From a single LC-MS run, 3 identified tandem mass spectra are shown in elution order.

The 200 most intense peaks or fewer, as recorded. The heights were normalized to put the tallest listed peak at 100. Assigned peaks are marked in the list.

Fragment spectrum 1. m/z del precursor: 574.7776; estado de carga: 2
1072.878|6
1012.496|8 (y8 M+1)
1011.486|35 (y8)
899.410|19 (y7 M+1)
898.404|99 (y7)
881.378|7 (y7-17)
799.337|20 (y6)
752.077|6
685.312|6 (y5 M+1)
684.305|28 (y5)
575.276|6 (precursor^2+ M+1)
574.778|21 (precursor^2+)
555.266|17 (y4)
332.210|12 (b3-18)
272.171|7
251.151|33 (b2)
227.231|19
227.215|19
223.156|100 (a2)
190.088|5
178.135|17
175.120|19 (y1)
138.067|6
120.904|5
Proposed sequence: HIVDEHQDR
Est. probability: 99%
Modifications: none; Bond coverage: 6 of 8; Source protein: Integrin alpha-9 (itga9, F1Q8T4); Residues the ladder does not order: H6-D8

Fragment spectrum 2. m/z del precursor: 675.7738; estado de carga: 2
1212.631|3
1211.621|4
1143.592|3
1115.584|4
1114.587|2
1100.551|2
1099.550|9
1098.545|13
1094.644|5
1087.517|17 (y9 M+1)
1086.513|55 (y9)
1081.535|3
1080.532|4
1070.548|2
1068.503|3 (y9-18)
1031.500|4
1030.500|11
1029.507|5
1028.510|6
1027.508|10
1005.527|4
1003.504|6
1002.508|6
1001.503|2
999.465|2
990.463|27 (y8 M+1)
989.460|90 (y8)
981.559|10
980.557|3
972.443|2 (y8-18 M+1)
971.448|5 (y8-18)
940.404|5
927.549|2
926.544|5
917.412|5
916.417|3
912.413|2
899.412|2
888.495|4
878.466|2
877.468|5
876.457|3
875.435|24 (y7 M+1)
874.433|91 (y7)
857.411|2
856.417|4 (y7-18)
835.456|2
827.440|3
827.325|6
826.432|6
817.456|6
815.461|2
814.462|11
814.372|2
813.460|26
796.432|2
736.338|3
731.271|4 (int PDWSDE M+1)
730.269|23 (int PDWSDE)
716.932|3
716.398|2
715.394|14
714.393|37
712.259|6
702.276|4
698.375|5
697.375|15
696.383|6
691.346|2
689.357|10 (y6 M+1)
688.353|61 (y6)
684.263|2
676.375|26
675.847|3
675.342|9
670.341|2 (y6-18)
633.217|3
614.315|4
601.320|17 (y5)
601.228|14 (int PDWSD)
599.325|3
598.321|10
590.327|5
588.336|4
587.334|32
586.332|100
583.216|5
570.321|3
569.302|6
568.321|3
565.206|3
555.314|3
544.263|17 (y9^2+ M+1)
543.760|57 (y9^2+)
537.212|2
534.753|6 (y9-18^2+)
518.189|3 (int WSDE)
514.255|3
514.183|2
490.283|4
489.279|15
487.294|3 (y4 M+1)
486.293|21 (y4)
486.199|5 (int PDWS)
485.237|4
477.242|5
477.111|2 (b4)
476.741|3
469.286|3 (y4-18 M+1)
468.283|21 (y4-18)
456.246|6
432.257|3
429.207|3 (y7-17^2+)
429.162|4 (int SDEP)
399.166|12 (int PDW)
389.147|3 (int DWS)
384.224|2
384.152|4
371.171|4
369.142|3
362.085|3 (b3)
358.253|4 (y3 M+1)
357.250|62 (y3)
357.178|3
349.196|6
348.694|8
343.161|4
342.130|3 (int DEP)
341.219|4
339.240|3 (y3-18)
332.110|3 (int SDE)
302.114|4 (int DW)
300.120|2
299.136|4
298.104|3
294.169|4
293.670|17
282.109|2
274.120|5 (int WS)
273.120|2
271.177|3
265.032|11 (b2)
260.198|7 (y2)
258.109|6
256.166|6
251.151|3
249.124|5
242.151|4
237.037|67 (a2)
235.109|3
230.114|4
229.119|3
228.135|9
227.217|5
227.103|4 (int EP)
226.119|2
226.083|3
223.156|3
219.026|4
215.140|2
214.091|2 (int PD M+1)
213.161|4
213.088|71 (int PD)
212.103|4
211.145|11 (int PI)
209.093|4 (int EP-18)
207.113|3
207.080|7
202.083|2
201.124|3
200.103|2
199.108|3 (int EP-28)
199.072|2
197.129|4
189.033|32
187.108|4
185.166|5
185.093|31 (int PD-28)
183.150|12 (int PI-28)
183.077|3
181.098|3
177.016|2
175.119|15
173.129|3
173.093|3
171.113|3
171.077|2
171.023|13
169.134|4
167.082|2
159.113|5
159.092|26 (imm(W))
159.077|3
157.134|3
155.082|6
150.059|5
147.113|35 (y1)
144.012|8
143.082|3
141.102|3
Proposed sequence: DC[+45.9877]PDWSDEPIK
Est. probability: 90%
Source protein: Very low-density lipoprotein receptor (vldlr, A0A8M2B1M8)

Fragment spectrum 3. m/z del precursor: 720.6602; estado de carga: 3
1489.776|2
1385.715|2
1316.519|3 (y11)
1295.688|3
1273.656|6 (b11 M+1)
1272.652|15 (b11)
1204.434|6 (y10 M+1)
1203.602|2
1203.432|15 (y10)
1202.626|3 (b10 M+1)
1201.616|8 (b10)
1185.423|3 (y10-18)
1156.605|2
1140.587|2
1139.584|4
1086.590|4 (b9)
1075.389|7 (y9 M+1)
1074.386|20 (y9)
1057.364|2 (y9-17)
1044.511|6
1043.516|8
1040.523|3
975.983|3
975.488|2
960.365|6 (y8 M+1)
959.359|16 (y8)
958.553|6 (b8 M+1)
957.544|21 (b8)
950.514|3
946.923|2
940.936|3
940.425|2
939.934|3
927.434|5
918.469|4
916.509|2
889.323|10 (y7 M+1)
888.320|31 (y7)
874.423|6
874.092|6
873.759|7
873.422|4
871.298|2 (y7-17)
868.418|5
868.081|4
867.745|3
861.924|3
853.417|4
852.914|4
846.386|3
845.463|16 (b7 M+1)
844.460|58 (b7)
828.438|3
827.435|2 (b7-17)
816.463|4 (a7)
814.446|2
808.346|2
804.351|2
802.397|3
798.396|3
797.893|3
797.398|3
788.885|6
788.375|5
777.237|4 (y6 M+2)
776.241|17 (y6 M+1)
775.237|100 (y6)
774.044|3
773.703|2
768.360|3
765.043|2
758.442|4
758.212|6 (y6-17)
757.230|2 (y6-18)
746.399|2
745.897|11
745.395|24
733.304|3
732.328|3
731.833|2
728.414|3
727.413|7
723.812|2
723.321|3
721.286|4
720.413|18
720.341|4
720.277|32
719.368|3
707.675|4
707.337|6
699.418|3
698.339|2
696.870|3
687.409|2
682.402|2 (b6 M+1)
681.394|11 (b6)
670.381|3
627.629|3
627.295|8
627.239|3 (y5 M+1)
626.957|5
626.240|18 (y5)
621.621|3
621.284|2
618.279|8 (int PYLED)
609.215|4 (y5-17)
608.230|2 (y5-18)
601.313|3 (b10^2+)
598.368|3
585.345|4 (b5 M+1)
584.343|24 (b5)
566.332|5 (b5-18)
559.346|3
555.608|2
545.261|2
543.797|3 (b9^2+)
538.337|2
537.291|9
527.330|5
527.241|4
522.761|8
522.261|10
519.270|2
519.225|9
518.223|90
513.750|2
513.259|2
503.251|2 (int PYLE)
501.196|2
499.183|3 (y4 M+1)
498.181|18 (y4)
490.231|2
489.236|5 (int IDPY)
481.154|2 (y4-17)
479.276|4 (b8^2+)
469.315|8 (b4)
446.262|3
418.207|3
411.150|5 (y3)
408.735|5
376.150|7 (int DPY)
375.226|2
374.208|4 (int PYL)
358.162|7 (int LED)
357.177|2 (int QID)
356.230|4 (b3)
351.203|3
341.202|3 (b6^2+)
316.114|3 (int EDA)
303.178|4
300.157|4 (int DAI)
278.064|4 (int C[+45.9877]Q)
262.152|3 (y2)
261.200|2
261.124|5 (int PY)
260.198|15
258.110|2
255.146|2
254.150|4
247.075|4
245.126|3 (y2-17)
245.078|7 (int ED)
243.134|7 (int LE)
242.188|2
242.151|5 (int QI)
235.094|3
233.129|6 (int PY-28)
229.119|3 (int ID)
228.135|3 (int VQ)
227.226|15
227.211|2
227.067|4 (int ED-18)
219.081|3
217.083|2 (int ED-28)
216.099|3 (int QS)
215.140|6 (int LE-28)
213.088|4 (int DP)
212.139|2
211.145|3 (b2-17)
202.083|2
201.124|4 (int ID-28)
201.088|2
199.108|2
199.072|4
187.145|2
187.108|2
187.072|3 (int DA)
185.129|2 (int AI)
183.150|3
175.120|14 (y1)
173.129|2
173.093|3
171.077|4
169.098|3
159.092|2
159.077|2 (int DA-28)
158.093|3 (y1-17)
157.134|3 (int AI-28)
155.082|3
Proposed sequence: KVQIDPYLEDAIC[+45.9877]QSC[+45.9877]SR
Est. probability: 90%

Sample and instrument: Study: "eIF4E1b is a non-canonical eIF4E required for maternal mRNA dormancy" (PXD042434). Organism(s): Danio rerio. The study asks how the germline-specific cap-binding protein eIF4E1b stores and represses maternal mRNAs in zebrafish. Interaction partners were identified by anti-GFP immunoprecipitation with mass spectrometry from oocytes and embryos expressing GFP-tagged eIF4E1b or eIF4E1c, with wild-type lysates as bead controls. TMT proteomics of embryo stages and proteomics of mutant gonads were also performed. Proteins were cut into peptides with trypsin. The technique used to fragment the peptides was HCD.